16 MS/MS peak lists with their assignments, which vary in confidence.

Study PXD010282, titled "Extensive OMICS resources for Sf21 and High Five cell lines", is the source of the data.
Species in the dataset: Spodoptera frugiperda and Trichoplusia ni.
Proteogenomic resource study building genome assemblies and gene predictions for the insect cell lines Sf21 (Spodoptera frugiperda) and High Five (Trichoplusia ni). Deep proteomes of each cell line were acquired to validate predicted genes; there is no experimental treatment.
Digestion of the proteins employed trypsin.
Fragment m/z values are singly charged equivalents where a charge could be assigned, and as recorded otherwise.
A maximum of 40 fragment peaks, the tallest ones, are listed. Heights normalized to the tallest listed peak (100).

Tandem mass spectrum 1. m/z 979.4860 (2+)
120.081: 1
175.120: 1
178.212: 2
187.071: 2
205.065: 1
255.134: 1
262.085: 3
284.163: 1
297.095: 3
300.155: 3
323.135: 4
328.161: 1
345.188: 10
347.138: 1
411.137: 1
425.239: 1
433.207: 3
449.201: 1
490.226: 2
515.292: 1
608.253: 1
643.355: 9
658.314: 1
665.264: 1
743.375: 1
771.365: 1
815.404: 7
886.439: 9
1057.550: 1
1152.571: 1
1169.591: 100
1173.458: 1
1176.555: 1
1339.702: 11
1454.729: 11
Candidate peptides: {"GELGFDGLP(ox)GLAGDQGLP(ox)GR": "70%"}
Measured neutral mass: 1956.957 Da
Peak labels: 1169.591 -> y12, 1339.702 -> y14, 1454.729 -> y15, 345.188 -> y3, 643.355 -> y6, 886.439 -> y9, 815.404 -> y8, 433.207 -> internal LGFD, 300.155 -> b3, 187.071 -> b2, 771.365 -> b8-H2O, 120.081 -> Imm-F, 515.292 -> y5, 328.161 -> y3-NH3, 175.120 -> y1, 284.163 -> internal GLP(ox), 1152.571 -> y12-NH3

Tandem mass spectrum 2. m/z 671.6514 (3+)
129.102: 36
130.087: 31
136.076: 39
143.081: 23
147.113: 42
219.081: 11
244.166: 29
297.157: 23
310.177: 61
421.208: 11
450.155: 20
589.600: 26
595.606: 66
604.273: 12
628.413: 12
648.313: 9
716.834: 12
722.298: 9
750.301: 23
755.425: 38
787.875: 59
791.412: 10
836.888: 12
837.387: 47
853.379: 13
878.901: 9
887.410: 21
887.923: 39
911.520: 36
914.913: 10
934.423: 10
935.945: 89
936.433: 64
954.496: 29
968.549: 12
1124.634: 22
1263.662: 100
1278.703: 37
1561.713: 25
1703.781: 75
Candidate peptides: {"AAPTEEEPRELTLDEYK + a sodium ion in place of a proton (+21.982 Da) (site open)": "40%"}
Measured neutral mass: 2011.932 Da
Peak labels: 1263.662 -> y10, 935.945 -> y15^2, 1703.781 -> b15, 310.177 -> y2, 787.875 -> b14^2, 147.113 -> y1, 136.076 -> Imm-Y, 129.102 -> y1-H2O, 130.087 -> y1-NH3, 750.301 -> b7, 143.081 -> b2, 887.410 -> y14^2, 836.888 -> y13^2, 421.208 -> y3-H2O, 722.298 -> a7, 878.901 -> y14-NH3^2

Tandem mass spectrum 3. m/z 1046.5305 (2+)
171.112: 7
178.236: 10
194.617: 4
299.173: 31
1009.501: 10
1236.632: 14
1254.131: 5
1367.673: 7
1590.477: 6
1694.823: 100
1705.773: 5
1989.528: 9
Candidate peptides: {"GLQVPTEMGGLGLSNTQYAR": "90%"}
Measured neutral mass: 2091.046 Da
Peak labels: 1694.823 -> y16, 299.173 -> b3, 1236.632 -> y12, 1009.501 -> y9, 171.112 -> b2, 1367.673 -> y13

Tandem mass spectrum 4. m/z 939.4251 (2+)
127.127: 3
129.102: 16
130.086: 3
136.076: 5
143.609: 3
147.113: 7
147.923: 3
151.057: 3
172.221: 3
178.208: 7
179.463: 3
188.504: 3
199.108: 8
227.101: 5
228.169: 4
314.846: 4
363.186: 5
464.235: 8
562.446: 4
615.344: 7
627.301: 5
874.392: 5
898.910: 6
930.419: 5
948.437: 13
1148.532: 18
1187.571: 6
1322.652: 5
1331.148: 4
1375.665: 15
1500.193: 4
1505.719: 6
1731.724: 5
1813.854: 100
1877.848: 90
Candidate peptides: {"PEM(ox)ENLSIGEIYTSEK with a sodium ion in place of a proton (+21.982 Da) (unlocalised)": "90%"}
Measured neutral mass: 1876.836 Da
Peak labels: 1877.848 -> prec, 1148.532 -> y10, 129.102 -> y1-H2O, 1375.665 -> y12, 948.437 -> y8, 464.235 -> y4, 199.108 -> a2, 147.113 -> y1, 227.101 -> b2, 1731.724 -> b15, 627.301 -> y5, 363.186 -> y3, 930.419 -> b8, 136.076 -> Imm-Y, 874.392 -> y7-NH3, 130.086 -> y1-NH3

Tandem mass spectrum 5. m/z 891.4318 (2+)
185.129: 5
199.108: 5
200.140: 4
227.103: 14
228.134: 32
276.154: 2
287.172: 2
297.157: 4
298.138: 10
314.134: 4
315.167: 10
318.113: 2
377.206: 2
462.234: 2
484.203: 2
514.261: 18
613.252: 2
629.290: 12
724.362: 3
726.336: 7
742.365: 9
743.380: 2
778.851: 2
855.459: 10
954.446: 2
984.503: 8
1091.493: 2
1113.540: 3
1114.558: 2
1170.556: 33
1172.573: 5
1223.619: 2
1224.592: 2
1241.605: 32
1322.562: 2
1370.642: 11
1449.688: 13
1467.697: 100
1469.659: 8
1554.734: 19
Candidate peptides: {"(carb)-ALSPEAGEEIIDHTEK": "85%"}
Measured neutral mass: 1780.849 Da
Peak labels: 1467.697 -> y13, 1170.556 -> y10, 228.134 -> b2, 1241.605 -> y11, 1554.734 -> y14, 514.261 -> y4, 227.103 -> internal PE, 1449.688 -> y13-H2O, 629.290 -> y5, 1370.642 -> y12, 315.167 -> b3, 298.138 -> internal PEA, 855.459 -> y7, 742.365 -> y6, 984.503 -> y8, 199.108 -> internal PE-CO, 200.140 -> a2, 297.157 -> b3-H2O, 314.134 -> internal SPE, 1113.540 -> y9, 724.362 -> y6-H2O, 484.203 -> internal PEAGE, 287.172 -> a3, 377.206 -> y3, 1224.592 -> y11-NH3, 276.154 -> y2

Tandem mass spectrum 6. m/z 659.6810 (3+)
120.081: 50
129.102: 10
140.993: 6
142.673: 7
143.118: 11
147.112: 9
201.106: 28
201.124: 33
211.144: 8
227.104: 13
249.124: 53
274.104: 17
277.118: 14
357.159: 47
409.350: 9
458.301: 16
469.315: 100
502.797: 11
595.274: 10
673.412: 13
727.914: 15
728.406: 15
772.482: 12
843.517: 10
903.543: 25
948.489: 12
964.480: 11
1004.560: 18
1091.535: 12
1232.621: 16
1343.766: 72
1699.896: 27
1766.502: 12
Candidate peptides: {"FEPMQPEITMVSKPLTK picked at isotope +1": "99%"}
Measured neutral mass: 1976.021 Da (M+1 peak)
Peak labels: 1343.766 -> y12, 249.124 -> a2, 120.081 -> Imm-F, 357.159 -> internal PMQ, 1699.896 -> y15, 903.543 -> y8, 458.301 -> y4, 727.914 -> y13-NH3^2, 277.118 -> b2, 673.412 -> y6, 227.104 -> internal EP, 772.482 -> y7, 502.797 -> y9^2, 129.102 -> y1-H2O, 147.112 -> y1, 211.144 -> internal PL

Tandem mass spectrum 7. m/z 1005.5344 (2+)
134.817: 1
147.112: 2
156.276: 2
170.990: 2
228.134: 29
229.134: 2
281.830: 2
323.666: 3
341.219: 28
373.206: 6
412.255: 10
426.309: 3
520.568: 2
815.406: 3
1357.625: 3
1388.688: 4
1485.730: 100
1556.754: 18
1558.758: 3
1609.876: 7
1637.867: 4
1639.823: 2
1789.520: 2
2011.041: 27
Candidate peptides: no confident match
Measured neutral mass: 2009.054 Da

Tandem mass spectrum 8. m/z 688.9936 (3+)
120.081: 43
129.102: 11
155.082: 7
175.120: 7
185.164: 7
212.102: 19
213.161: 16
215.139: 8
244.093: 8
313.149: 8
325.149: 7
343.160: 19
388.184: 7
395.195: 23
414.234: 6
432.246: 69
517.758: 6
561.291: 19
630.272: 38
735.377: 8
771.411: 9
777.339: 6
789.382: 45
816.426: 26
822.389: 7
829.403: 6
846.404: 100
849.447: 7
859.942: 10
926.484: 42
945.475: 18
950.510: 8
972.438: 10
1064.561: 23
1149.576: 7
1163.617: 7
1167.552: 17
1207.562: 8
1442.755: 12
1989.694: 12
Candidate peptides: {"QDVPSQTTDFVGPMEPTSK picked at isotope +1": "99%"}
Measured neutral mass: 2063.959 Da (M+1 peak)
Peak labels: 846.404 -> y8, 432.246 -> y4, 789.382 -> y7, 120.081 -> Imm-F, 630.272 -> internal PSQTTD, 395.195 -> y7^2, 343.160 -> b3, 561.291 -> y5, 945.475 -> y9, 129.102 -> y1-H2O, 972.438 -> b9, 244.093 -> b2, 313.149 -> internal PSQ, 1207.562 -> y11, 155.082 -> internal GP, 325.149 -> b3-H2O, 414.234 -> y4-H2O

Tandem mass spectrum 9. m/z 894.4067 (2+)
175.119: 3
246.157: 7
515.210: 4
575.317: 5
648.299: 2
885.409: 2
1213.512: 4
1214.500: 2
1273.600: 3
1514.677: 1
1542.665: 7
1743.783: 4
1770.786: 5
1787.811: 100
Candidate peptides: {"YLTDKYEYDVTEAR, carrying a sodium ion in place of a proton (+21.982 Da) at an undetermined site": "40%"}
Measured neutral mass: 1786.799 Da
Peak labels: 1787.811 -> prec, 1542.665 -> b12, 246.157 -> y2, 575.317 -> y5, 1213.512 -> b9, 515.210 -> b4, 1273.600 -> y10, 175.119 -> y1, 885.409 -> prec-H2O^2, 1514.677 -> a12

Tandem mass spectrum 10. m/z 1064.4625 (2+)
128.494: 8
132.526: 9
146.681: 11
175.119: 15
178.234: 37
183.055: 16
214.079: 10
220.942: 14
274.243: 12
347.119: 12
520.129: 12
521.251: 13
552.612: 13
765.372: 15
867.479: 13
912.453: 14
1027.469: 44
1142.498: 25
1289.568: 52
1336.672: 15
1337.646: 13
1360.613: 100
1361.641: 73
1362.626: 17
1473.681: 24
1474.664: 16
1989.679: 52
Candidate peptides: {"YGSSDGSIAFDDFIMC(cam)SVR picked at isotope +1": "99%"}
Measured neutral mass: 2126.910 Da (M+1 peak)
Peak labels: 1360.613 -> y11, 1289.568 -> y10, 1027.469 -> y8, 1142.498 -> y9, 1473.681 -> y12, 175.119 -> y1, 765.372 -> y6, 912.453 -> y7, 521.251 -> y4, 347.119 -> internal GSSD

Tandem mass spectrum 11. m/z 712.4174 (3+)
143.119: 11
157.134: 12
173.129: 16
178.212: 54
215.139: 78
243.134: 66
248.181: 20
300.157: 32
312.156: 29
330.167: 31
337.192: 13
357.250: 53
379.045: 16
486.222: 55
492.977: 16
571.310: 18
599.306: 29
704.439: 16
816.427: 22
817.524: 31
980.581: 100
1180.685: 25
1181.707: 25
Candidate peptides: {"IENEIKQIKTEAPSPVPLK picked at isotope +1": "30%", "LENEIKQIKTEAPSPVPLK picked at isotope +1": "30%"}
The sequence fits with Ile and with Leu.
Measured neutral mass: 2134.230 Da (M+1 peak)
Peak labels for the first candidate: 215.139 -> a2, 243.134 -> b2, 486.222 -> b4, 357.250 -> y3, 599.306 -> b5, 571.310 -> a5

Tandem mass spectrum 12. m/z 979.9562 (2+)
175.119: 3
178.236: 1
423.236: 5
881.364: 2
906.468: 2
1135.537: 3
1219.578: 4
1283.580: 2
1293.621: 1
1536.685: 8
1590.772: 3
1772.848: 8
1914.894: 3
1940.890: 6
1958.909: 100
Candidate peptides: {"GESQTNIEILGEQDFTR + a sodium ion in place of a proton (+21.982 Da) (site open)": "40%"}
Measured neutral mass: 1957.898 Da
Peak labels: 1958.909 -> prec, 1772.848 -> y15, 1536.685 -> b14, 423.236 -> y3, 175.119 -> y1, 881.364 -> b8

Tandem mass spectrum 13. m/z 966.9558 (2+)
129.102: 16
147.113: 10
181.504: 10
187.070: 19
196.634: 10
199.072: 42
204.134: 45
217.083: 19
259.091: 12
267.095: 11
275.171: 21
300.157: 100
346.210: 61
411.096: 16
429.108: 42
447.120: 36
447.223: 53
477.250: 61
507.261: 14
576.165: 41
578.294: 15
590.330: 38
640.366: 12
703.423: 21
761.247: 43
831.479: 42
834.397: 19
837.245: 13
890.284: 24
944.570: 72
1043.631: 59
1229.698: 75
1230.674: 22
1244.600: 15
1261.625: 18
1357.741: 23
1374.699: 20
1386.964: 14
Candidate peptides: {"C(pyrocam)SSEEQGEVIQLLMAAGK": "70%"}
Measured neutral mass: 1931.897 Da
Peak labels: 1229.698 -> y12, 944.570 -> y9, 477.250 -> y5, 346.210 -> y4, 1043.631 -> y10, 204.134 -> y2, 761.247 -> b7, 429.108 -> b4-H2O, 831.479 -> y8, 199.072 -> internal SE-H2O, 576.165 -> b5, 590.330 -> y6, 447.120 -> b4, 890.284 -> b8, 1357.741 -> y13, 703.423 -> y7, 275.171 -> y3, 187.070 -> internal GE, 217.083 -> internal SE, 129.102 -> y1-H2O, 259.091 -> internal EE, 147.113 -> y1

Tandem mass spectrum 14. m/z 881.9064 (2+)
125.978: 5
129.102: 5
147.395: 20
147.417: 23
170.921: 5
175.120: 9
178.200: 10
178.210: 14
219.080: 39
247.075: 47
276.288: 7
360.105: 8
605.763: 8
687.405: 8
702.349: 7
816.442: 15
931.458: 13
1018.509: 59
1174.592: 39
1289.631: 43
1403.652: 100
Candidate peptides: {"DMLGGN(deam)GVSDEYHVIR": "90%"}
Measured neutral mass: 1761.798 Da
Peak labels: 1403.652 -> y13, 1018.509 -> y8, 247.075 -> b2, 1289.631 -> y11, 219.080 -> a2, 1174.592 -> y10, 816.442 -> y6, 931.458 -> y7, 175.120 -> y1, 687.405 -> y5, 702.349 -> y13^2

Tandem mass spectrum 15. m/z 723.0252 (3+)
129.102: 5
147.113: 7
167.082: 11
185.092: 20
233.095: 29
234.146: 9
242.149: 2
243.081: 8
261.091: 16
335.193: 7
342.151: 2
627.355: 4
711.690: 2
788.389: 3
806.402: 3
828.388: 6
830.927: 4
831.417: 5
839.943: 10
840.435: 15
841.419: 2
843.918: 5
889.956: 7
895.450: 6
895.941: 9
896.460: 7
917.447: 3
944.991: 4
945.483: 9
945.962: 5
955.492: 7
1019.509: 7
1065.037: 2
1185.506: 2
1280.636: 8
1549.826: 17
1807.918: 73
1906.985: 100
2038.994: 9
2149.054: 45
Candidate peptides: {"EMVEELRPEIINQTQTSK with a sodium ion in place of a proton (+21.982 Da) (unlocalised)": "90%"}
Measured neutral mass: 2166.054 Da
Peak labels: 1906.985 -> y16, 1807.918 -> y15, 233.095 -> a2, 1549.826 -> y13, 261.091 -> b2, 839.943 -> y14^2, 895.941 -> y15-NH3^2, 234.146 -> y2, 945.483 -> y16-NH3^2, 243.081 -> b2-H2O, 1280.636 -> y11, 1019.509 -> y17^2, 335.193 -> y3, 147.113 -> y1, 895.450 -> y15-H2O^2, 129.102 -> y1-H2O, 843.918 -> b14-H2O^2, 830.927 -> y14-H2O^2, 944.991 -> y16-H2O^2, 806.402 -> y7, 788.389 -> y7-H2O, 342.151 -> b3-H2O

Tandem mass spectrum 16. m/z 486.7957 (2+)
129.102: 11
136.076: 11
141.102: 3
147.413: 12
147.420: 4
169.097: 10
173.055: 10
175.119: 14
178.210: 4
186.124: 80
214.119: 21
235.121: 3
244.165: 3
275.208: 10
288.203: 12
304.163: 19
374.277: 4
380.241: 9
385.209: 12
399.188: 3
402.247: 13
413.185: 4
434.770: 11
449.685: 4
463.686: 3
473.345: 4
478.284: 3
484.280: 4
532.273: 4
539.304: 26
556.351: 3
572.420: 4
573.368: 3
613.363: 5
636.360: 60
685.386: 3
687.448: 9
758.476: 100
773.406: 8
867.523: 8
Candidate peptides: {"NVADVVVKK picked at isotope +1": "90%"}
Measured neutral mass: 971.577 Da (M+1 peak)
Peak labels: 758.476 -> y7, 186.124 -> a2, 214.119 -> b2, 385.209 -> internal VADV, 129.102 -> y1-H2O, 275.208 -> y2, 687.448 -> y6, 374.277 -> y3, 473.345 -> y4, 572.420 -> y5